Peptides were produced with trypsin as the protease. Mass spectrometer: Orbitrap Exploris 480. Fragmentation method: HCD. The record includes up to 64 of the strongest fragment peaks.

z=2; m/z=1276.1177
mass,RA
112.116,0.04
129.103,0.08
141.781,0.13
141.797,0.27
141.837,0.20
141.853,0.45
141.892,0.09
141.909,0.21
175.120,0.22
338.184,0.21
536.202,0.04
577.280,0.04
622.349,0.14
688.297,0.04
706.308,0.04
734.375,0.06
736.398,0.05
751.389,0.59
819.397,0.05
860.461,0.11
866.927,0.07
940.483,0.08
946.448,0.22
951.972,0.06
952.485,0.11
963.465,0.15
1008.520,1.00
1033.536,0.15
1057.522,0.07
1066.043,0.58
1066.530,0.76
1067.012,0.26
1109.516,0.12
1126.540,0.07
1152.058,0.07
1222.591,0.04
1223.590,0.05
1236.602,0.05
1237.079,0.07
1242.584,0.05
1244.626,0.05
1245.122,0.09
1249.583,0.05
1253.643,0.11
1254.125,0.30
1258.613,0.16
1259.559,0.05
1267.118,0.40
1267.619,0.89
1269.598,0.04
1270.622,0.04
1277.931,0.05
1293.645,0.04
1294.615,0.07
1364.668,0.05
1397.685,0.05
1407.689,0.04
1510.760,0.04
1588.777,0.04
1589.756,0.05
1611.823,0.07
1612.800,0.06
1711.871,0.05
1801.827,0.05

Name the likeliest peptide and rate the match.
FTGDDLGITSYAALYPDEAYGRR
Match confidence: 99%

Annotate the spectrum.
y1 175.120 | b5 536.202 | y5 622.349 | b7-H2O 688.297 | b7 706.308 | y6-NH3 734.375 | y6 751.389 | b8 819.397 | y15++ 866.927 | y8-NH3 946.448 | y17++ 951.972 | y8 963.465 | y18++ 1008.520 | y19-NH3++ 1057.522 | y19++ 1066.043 | y9-NH3 1109.516 | y9 1126.540 | y21++ 1152.058 | y10-NH3 1222.591 | b12-H2O 1223.590 | precursor-H2O++ 1267.118 | precursor-NH3++ 1267.619 | y11-NH3 1293.645 | b13-H2O 1294.615 | y12-NH3 1364.668 | b14-H2O 1407.689 | b15 1588.777

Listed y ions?
y1, y5, y6, y8, y9, y15, y17, y18, y19 and y21.

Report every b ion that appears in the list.
b5, b7, b8 and b15.

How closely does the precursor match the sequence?
By calculation the m/z is 1276.1086, which means an error of +7.1 ppm.